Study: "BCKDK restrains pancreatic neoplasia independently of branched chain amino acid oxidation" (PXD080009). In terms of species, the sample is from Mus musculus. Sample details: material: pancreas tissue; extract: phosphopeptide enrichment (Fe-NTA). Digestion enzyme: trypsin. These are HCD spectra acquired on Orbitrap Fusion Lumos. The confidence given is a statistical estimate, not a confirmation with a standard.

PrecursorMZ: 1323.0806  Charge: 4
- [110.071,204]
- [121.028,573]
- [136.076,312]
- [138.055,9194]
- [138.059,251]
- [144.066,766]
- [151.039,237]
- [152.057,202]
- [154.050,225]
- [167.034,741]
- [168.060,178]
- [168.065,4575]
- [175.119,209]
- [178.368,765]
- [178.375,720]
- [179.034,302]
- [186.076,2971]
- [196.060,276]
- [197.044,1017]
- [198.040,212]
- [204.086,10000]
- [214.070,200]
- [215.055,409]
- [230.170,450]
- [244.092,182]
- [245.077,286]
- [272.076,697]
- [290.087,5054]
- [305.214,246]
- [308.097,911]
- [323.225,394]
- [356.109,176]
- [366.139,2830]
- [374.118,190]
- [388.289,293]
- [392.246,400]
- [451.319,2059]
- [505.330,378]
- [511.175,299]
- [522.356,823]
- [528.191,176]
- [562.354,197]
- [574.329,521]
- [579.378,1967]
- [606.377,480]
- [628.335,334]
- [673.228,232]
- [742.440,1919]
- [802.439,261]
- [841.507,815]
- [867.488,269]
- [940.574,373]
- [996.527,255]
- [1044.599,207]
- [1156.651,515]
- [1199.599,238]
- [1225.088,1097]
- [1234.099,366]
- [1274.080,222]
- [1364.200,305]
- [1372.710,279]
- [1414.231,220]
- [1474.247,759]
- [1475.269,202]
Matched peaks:
451.319  y1 +K[+304.2071]
522.356  y2 +A
579.378  y3 +G
742.440  y4 +Y
841.507  y5 +V
940.574  y6 +V
1156.651  y8 +SE
392.246  b1 +[+304.2071]-S
505.330  b2 +L
606.377  b3 +T
867.488  b5 +FN
996.527  b6 +E
562.354  y3-17
138.055  HexNAc fragment
144.066  HexNAc fragment
168.065  HexNAc-2H2O
186.076  HexNAc-H2O
204.086  HexNAc
290.087  NeuGc-H2O
308.097  NeuGc
366.139  HexHexNAc
528.191  Hex2HexNAc
1372.710  Y0^2+
1474.247  Y1^2+
244.092  internal-NE
136.076  imm Y
305.214  whole tag
Call: [+304.2071]-SLTFN[+2543.8526]ESYQDVSEVVYGAK[+304.2071] at M+1
Match probability: 0.90
Modifications: a TMTpro tag on the N-terminus, an N-glycan of composition HexNAc4Hex5NeuGc3 on N5 and a TMTpro tag on K19; Chemical formula: C206[13C]14H345N31[15N]4O112; Intensity explained: 78%; Cleavages seen: 12 of 18; Protein: Antithrombin-III (Serpinc1, P32261); Protein positions: 184-202; Organism: Mus musculus; Order not shown by the fragments: F4-N5, S7-V11, S12-E13